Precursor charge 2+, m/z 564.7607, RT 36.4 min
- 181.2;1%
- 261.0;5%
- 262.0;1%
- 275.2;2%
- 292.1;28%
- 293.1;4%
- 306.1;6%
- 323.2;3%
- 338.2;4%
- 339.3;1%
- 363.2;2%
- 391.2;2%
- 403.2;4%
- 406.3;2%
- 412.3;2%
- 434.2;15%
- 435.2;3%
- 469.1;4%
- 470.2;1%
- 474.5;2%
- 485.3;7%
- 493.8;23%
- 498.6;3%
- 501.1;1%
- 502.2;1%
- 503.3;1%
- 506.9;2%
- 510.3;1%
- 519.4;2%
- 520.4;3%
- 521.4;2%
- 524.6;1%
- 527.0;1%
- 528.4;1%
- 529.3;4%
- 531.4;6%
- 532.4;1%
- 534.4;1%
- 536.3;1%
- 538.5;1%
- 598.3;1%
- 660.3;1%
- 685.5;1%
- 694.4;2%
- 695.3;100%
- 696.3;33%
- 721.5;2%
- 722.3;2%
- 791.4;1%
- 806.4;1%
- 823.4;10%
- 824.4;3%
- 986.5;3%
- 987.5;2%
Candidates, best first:
1. AAYQPEMYR | 0.99
Elemental formula: C50H73N13O15S | Precursor mass error: -0.1 ppm | Share of listed intensity explained: 70% | Backbone bonds with an ion: 7 of 8 | Taxon: Trypanosoma cruzi | Neutral mass: 1127.507 Da | Residues whose order the peaks leave open: Y8-R9
Peak labels: 306.1 is b3, 338.2 is y2, 403.2 is y6-H2O²⁺, 434.2 is b4, 435.2 is b4 M+1, 469.1 is y3, 470.2 is y3 M+1, 493.8 is y7²⁺, 529.3 is y8²⁺, 531.4 is b5, 532.4 is b5 M+1, 695.3 is y5, 696.3 is y5 M+1, 823.4 is y6, 824.4 is y6 M+1, 986.5 is y7, 987.5 is y7 M+1

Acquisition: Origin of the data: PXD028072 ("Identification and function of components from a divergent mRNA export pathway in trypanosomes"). The biological source of the sample is Trypanosoma cruzi Dm28c. Sample details: strain: Dm28c; genotype: wild type. The digesting enzyme was trypsin. Instrument used: LTQ Orbitrap XL ETD. The fragment scans are low resolution (about ±0.5 m/z).